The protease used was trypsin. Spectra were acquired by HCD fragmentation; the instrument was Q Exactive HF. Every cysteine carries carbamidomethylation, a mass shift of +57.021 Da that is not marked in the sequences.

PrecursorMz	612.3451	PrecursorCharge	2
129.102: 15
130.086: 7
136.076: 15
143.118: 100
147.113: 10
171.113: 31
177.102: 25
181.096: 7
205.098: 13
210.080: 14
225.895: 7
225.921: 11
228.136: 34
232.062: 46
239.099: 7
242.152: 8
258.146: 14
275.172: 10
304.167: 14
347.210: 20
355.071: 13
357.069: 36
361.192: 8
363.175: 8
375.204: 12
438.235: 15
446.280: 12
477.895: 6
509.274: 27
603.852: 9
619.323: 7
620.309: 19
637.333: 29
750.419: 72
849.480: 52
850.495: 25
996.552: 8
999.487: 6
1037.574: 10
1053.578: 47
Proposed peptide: GIGFVIQAYQK 0.99
Mods: none; Theoretical neutral mass: 1222.6710 Da; Precursor neutral mass: 1222.676 Da
Peak assignments: [(129.10, "y1-H2O"), (130.09, "y1-NH3"), (136.08, "imm Y"), (143.12, "a2"), (147.11, "y1"), (171.11, "b2"), (177.10, "int GF-CO"), (205.10, "int GF"), (228.14, "b3"), (242.15, "int IQ"), (258.15, "y2-NH3"), (275.17, "y2"), (304.17, "int GFV"), (347.21, "a4"), (375.20, "b4"), (438.24, "y3"), (509.27, "y4"), (620.31, "y5-NH3"), (637.33, "y5"), (750.42, "y6"), (849.48, "y7"), (996.55, "y8"), (1053.58, "y9")]